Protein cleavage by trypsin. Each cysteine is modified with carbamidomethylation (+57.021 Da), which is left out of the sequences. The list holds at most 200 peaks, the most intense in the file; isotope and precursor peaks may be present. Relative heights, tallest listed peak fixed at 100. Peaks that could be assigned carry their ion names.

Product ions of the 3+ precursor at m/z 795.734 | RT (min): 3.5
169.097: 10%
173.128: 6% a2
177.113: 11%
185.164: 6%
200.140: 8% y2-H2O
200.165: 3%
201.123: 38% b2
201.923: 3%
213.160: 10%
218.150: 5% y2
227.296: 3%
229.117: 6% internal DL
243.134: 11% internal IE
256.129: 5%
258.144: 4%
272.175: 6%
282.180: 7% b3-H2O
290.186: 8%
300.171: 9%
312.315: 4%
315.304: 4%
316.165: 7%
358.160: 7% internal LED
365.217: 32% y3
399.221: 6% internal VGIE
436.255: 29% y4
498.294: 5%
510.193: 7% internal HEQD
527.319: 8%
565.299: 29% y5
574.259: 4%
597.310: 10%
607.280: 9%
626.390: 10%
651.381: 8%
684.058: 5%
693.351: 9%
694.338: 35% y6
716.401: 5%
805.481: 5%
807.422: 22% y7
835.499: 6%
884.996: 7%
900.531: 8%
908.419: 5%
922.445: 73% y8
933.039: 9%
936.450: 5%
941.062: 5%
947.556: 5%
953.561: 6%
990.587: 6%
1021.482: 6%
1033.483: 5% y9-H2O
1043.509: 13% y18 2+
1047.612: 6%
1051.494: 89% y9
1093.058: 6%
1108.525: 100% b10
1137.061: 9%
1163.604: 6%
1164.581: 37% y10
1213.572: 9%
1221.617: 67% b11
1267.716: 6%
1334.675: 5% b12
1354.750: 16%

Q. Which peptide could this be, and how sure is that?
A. LSVGIEHEQDLLEDLEQ[Deamidated]AFAK - 99%

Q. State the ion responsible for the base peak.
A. m/z 1108.525: b10, the first 10 residues (LSVGIEHEQD), charge 1+.

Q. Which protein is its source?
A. Cystathionine gamma-synthase (metB, Q1M0P5, Helicobacter pylori), residues 358 to 378; number of other genes with the same peptide: 28.